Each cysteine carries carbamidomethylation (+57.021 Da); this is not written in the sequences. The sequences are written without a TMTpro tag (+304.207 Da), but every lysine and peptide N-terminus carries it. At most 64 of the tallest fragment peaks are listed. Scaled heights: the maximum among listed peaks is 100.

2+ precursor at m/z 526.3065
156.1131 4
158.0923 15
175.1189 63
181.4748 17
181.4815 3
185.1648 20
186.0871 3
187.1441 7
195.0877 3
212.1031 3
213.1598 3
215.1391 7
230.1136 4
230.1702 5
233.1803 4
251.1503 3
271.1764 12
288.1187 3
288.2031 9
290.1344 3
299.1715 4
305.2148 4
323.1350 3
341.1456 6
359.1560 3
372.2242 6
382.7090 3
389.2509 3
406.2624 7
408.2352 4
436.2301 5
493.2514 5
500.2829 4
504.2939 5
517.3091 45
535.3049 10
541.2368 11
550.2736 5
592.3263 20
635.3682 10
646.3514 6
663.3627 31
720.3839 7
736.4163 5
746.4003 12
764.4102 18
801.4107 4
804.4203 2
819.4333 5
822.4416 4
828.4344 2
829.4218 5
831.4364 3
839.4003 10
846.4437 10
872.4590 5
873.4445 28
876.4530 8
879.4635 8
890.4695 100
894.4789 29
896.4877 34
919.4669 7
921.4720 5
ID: TEGATLR [almost certain, 99%]
Modified residues: only the fixed ones
Molecular formula: C38[13C]7H79N11[15N]2O15
Mass error: -0.9 ppm
Share of listed intensity explained: 41%
Bonds covered: 6 of 6
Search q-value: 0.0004
Neutral mass: 1050.598 Da
Stretches of unproven order: none
Fragment annotation:
mz,ion
158.0923,y1-NH3
175.1189,y1
212.1031,int(GAT-H2O)
230.1136,int(GAT)
271.1764,y2-NH3
288.2031,y2
305.2148,tag ion
359.1560,int(EGAT)
372.2242,y3-NH3
389.2509,y3
406.2624,b1
500.2829,y5-NH3
517.3091,y5
535.3049,b2
592.3263,b3
635.3682,a4
646.3514,y6
663.3627,b4
736.4163,a5
746.4003,b5-H2O
764.4102,b5

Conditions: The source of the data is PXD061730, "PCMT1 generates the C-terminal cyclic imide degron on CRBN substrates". Species listed for the study: Homo sapiens and Mus musculus. Sample conditions: run type: fraction series; material: hippocampus; tmt channels: wild type and Crbn knockout mice (4 each); fraction: 14. Protease: trypsin. How were the spectra acquired? On Orbitrap Eclipse, using HCD.